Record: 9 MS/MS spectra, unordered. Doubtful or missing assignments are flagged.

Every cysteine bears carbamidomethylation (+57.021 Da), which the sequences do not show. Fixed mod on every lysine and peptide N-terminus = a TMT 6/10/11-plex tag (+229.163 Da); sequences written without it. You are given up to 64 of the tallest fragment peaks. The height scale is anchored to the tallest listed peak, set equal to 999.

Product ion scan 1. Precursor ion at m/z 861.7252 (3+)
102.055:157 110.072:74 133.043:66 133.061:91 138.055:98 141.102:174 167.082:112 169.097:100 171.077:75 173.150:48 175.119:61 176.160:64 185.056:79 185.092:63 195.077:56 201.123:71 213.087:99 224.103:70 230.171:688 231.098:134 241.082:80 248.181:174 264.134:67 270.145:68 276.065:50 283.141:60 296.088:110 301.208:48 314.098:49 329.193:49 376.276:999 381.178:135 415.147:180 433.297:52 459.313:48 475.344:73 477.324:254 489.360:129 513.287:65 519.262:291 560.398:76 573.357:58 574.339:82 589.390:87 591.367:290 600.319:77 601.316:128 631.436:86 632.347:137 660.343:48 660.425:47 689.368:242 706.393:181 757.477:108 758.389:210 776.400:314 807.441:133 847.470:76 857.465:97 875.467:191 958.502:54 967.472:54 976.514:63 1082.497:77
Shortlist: no peptide assigned

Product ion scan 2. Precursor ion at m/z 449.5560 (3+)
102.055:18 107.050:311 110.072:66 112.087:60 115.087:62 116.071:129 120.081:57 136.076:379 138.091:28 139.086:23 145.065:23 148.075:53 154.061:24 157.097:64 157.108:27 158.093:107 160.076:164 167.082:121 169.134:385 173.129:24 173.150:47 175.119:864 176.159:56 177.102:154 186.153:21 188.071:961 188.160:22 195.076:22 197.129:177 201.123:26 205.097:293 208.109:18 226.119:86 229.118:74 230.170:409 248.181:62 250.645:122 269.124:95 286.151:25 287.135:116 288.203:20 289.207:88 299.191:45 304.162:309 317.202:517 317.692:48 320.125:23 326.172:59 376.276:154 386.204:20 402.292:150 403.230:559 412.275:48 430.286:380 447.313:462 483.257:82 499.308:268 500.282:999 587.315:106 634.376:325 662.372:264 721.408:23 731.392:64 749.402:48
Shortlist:
1. SLS(ph)YSPVER: highly likely, 85%
2. SLSYS(ph)PVER: less likely, 10%
Positional isomers that this scan does not fully resolve.
Modifications: phosphorylation on S3
Precursor error: -1.5 ppm
Protein match: Serine/arginine repetitive matrix protein 2 (SRRM2, Q9UQ35)
Stretches of unproven order: S3-Y4
Assignments for the first candidate:
102.055 18 immonium E
107.050 311 n/a
110.072 66 n/a
112.087 60 immonium R-NH3
115.087 62 n/a
116.071 129 n/a
120.081 57 n/a
136.076 379 immonium Y
138.091 28 n/a
139.086 23 n/a
145.065 23 n/a
148.075 53 n/a
154.061 24 n/a
157.097 64 n/a
157.108 27 y1-H2O
158.093 107 y1-NH3
160.076 164 n/a
167.082 121 n/a
169.134 385 int PV-CO
173.129 24 n/a
173.150 47 n/a
175.119 864 y1
176.159 56 n/a
177.102 154 n/a
186.153 21 n/a
188.071 961 n/a
188.160 22 n/a
195.076 22 n/a
197.129 177 int PV
201.123 26 int VE-CO
205.097 293 n/a
208.109 18 n/a
226.119 86 n/a
229.118 74 int VE
230.170 409 intact tag
248.181 62 n/a
250.645 122 y4++
269.124 95 n/a
286.151 25 y2-H2O
287.135 116 y2-NH3
288.203 20 n/a
289.207 88 a1
299.191 45 n/a
304.162 309 y2
317.202 517 b1
317.692 48 n/a
320.125 23 n/a
326.172 59 int PVE
376.276 154 n/a
386.204 20 y3-NH3
402.292 150 a2
403.230 559 y3
412.275 48 b2-H2O
430.286 380 b2
447.313 462 n/a
483.257 82 y4-NH3
499.308 268 b3-H3PO4
500.282 999 y4
587.315 106 y5
634.376 325 n/a
662.372 264 b4-H3PO4
721.408 23 n/a
731.392 64 n/a
749.402 48 b5-H3PO4

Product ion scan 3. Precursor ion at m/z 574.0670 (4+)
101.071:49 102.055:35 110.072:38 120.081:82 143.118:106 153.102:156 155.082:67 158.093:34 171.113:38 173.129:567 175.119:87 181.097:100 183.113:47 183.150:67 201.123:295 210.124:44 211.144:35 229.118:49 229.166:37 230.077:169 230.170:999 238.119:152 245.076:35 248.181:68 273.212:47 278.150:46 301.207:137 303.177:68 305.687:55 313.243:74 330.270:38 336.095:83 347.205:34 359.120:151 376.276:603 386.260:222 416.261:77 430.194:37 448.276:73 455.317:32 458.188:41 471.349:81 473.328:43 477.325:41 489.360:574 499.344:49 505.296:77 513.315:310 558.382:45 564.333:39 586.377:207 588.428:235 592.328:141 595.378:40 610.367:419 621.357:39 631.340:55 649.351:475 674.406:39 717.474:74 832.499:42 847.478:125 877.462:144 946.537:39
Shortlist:
1. AFGSGIDIKPGT(ph)PPIAGR isolated at M+1: almost certain, 99%
Modifications: phosphorylation on T12
Protein match: Protein PRRC2C (PRRC2C, Q9Y520)
Stretches of unproven order: I6-D7, I8-K9, P10-T12, A16-G17
Assignments:
101.071 49 n/a
102.055 35 n/a
110.072 38 n/a
120.081 82 immonium F
143.118 106 n/a
153.102 156 n/a
155.082 67 n/a
158.093 34 y1-NH3
171.113 38 n/a
173.129 567 n/a
175.119 87 y1
181.097 100 n/a
183.113 47 n/a
183.150 67 n/a
201.123 295 n/a
210.124 44 n/a
211.144 35 n/a
229.118 49 n/a
229.166 37 n/a
230.077 169 n/a
230.170 999 intact tag
238.119 152 n/a
245.076 35 n/a
248.181 68 n/a
273.212 47 a1
278.150 46 n/a
301.207 137 b1
303.177 68 y3
305.687 55 y6++
313.243 74 n/a
330.270 38 n/a
336.095 83 int PGT(ph)
347.205 34 y7-H3PO4++
359.120 151 n/a
376.276 603 n/a
386.260 222 n/a
416.261 77 y4
430.194 37 n/a
448.276 73 b2
455.317 32 n/a
458.188 41 n/a
471.349 81 n/a
473.328 43 n/a
477.325 41 n/a
489.360 574 n/a
499.344 49 n/a
505.296 77 b3
513.315 310 y5
558.382 45 n/a
564.333 39 a4
586.377 207 int DIK
588.428 235 n/a
592.328 141 b4
595.378 40 n/a
610.367 419 y6
621.357 39 a5
631.340 55 b5-H2O
649.351 475 b5
674.406 39 b9++
717.474 74 n/a
832.499 42 n/a
847.478 125 y9-H3PO4
877.462 144 b7
946.537 39 n/a

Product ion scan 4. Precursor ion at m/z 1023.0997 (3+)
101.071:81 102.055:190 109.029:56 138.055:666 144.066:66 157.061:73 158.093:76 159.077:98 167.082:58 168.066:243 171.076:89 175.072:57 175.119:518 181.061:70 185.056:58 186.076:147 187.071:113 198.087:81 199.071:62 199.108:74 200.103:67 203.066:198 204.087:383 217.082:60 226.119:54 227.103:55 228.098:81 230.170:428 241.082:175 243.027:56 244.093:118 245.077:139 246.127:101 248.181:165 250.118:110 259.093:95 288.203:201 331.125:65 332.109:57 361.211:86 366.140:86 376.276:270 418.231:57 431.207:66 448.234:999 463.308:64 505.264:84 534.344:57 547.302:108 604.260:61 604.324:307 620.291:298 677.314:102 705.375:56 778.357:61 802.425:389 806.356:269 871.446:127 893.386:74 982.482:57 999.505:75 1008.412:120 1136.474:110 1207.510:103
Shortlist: none found

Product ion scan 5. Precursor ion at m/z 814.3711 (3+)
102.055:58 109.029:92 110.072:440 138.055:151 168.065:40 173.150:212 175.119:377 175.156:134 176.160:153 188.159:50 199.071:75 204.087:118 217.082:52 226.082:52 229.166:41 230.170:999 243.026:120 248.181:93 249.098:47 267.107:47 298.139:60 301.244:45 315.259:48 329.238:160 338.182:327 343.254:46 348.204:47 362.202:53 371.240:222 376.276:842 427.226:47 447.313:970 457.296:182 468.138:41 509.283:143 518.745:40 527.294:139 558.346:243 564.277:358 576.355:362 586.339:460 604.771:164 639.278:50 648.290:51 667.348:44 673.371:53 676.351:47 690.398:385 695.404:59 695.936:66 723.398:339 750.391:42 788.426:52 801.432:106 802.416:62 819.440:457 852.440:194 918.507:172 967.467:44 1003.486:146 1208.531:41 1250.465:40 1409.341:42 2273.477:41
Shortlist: unknown

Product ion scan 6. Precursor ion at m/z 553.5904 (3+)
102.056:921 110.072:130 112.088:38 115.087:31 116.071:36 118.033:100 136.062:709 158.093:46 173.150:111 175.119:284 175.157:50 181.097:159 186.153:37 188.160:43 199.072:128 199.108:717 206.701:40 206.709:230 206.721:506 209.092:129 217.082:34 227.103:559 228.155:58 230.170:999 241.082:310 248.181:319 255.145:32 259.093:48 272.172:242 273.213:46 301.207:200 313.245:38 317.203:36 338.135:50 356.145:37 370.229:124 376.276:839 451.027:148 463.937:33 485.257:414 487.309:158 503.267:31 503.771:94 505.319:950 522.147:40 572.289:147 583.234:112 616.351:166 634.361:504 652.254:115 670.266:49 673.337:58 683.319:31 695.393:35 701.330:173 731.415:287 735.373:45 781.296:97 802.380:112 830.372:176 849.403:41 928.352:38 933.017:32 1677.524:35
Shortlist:
1. AS(ph)DSEEPEEK: almost certain, 99%
Modifications: phosphorylation on S2
Precursor error: +0.2 ppm
Protein match: Endoplasmic reticulum junction formation protein lunapark (LNPK, Q9C0E8)
Stretches of unproven order: S2-D3
Assignments:
102.056 921 immonium E
110.072 130 n/a
112.088 38 n/a
115.087 31 n/a
116.071 36 n/a
118.033 100 n/a
136.062 709 n/a
158.093 46 n/a
173.150 111 n/a
175.119 284 n/a
175.157 50 n/a
181.097 159 n/a
186.153 37 n/a
188.160 43 n/a
199.072 128 n/a
199.108 717 n/a
206.701 40 n/a
206.709 230 n/a
206.721 506 n/a
209.092 129 n/a
217.082 34 n/a
227.103 559 n/a
228.155 58 n/a
230.170 999 intact tag
241.082 310 n/a
248.181 319 n/a
255.145 32 n/a
259.093 48 n/a
272.172 242 n/a
273.213 46 a1
301.207 200 b1
313.245 38 n/a
317.203 36 n/a
338.135 50 int EEP-H2O
356.145 37 int EEP
370.229 124 b2-H3PO4
376.276 839 y1
451.027 148 n/a
463.937 33 n/a
485.257 414 b3-H3PO4
487.309 158 y2-H2O
503.267 31 n/a
503.771 94 n/a
505.319 950 y2
522.147 40 n/a
572.289 147 b4-H3PO4
583.234 112 b3
616.351 166 y3-H2O
634.361 504 y3
652.254 115 b4-H2O
670.266 49 b4
673.337 58 n/a
683.319 31 n/a
695.393 35 n/a
701.330 173 b5-H3PO4
731.415 287 y4
735.373 45 n/a
781.296 97 b5-H2O
802.380 112 n/a
830.372 176 b6-H3PO4
849.403 41 n/a
928.352 38 b6
933.017 32 n/a
1677.524 35 n/a

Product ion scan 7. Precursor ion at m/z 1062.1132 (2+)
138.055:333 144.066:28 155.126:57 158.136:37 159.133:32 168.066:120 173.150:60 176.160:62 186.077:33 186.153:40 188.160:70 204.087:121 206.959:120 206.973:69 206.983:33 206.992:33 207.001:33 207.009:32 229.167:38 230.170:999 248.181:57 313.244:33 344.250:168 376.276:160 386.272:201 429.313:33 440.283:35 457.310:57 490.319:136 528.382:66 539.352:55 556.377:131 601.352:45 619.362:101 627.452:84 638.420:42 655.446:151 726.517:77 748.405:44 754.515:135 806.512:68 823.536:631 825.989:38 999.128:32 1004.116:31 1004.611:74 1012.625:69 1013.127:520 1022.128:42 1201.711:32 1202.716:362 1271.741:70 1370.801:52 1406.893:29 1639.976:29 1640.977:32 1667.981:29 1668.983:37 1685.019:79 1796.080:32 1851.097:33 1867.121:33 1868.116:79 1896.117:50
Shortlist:
1. RAVVVS(ph)PKEENK: almost certain, 99%
Modifications: phosphorylation on S6
Precursor error: -0.1 ppm
Protein match: Cyclin-K (CCNK, O75909)
Stretches of unproven order: P7-K8
Assignments:
138.055 333 n/a
144.066 28 n/a
155.126 57 n/a
158.136 37 n/a
159.133 32 n/a
168.066 120 n/a
173.150 60 n/a
176.160 62 n/a
186.077 33 n/a
186.153 40 n/a
188.160 70 n/a
204.087 121 n/a
206.959 120 n/a
206.973 69 n/a
206.983 33 n/a
206.992 33 n/a
207.001 33 n/a
207.009 32 n/a
229.167 38 n/a
230.170 999 intact tag
248.181 57 n/a
313.244 33 n/a
344.250 168 n/a
376.276 160 y1
386.272 201 b1
429.313 33 a2
440.283 35 b2-NH3
457.310 57 b2
490.319 136 y2
528.382 66 a3
539.352 55 b3-NH3
556.377 131 b3
601.352 45 y3-H2O
619.362 101 y3
627.452 84 a4
638.420 42 b4-NH3
655.446 151 b4
726.517 77 a5
748.405 44 y4
754.515 135 b5
806.512 68 n/a
823.536 631 b6-H3PO4
825.989 38 n/a
999.128 32 n/a
1004.116 31 n/a
1004.611 74 n/a
1012.625 69 n/a
1013.127 520 prec-H3PO4++
1022.128 42 n/a
1201.711 32 n/a
1202.716 362 y6
1271.741 70 y7-H3PO4
1370.801 52 y8-H3PO4
1406.893 29 b9-H3PO4
1639.976 29 y11-H3PO4
1640.977 32 y11-H3PO4 isotope
1667.981 29 n/a
1668.983 37 n/a
1685.019 79 n/a
1796.080 32 n/a
1851.097 33 n/a
1867.121 33 n/a
1868.116 79 n/a
1896.117 50 n/a

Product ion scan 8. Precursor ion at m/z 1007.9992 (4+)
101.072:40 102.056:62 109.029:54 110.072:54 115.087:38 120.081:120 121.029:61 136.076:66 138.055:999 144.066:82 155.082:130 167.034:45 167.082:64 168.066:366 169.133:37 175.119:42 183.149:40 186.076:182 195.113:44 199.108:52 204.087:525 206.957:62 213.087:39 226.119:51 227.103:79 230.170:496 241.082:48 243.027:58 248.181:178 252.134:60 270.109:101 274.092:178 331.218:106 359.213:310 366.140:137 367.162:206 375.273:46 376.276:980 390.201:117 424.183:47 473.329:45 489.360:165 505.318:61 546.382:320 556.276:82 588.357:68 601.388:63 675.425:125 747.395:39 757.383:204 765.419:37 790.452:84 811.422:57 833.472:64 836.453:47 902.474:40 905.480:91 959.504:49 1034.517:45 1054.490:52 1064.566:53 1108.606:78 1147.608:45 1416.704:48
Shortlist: no peptide assigned

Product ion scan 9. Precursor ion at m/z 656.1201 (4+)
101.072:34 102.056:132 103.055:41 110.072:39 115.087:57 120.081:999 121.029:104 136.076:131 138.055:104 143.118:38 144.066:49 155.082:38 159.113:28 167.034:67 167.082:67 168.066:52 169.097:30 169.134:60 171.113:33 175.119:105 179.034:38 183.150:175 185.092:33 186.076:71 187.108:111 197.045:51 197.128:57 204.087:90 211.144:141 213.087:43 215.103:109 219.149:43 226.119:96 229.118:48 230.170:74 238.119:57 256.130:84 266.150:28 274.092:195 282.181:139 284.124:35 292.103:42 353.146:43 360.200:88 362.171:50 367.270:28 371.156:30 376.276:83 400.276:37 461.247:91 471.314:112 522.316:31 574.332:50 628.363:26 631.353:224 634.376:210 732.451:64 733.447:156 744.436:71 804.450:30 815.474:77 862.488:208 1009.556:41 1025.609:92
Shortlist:
1. GIAYVEFVDVSSVPLAIGLTGQR isolated at M+1: almost certain, 99%
Modifications: only the fixed ones
Protein match: RNA-binding protein 39 (RBM39, Q14498)
Stretches of unproven order: G1-I2, V8-V13, P14-L15, G21-Q22
Assignments:
101.072 34 immonium Q
102.056 132 immonium E
103.055 41 n/a
110.072 39 n/a
115.087 57 n/a
120.081 999 immonium F
121.029 104 n/a
136.076 131 immonium Y
138.055 104 n/a
143.118 38 int IG-CO
144.066 49 n/a
155.082 38 n/a
159.113 28 int VS-CO
167.034 67 n/a
167.082 67 n/a
168.066 52 n/a
169.097 30 int VS-H2O
169.134 60 int VP-CO
171.113 33 int IG
175.119 105 y1
179.034 38 n/a
183.150 175 int PL-CO
185.092 33 n/a
186.076 71 n/a
187.108 111 int VS
197.045 51 n/a
197.128 57 int VP
204.087 90 n/a
211.144 141 int PL
213.087 43 n/a
215.103 109 int VD
219.149 43 n/a
226.119 96 n/a
229.118 48 int VE
230.170 74 intact tag
238.119 57 n/a
256.130 84 n/a
266.150 28 n/a
274.092 195 n/a
282.181 139 int PLA
284.124 35 n/a
292.103 42 n/a
353.146 43 n/a
360.200 88 y3
362.171 50 int FVD
367.270 28 n/a
371.156 30 n/a
376.276 83 n/a
400.276 37 b2
461.247 91 y4
471.314 112 b3
522.316 31 n/a
574.332 50 y5
628.363 26 n/a
631.353 224 y6
634.376 210 b4
732.451 64 n/a
733.447 156 b5
744.436 71 y7
804.450 30 n/a
815.474 77 y8
862.488 208 b6
1009.556 41 b7
1025.609 92 y10

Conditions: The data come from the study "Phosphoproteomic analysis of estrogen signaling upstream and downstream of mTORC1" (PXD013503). In terms of species, the sample is from Homo sapiens. Instrument = Q Exactive.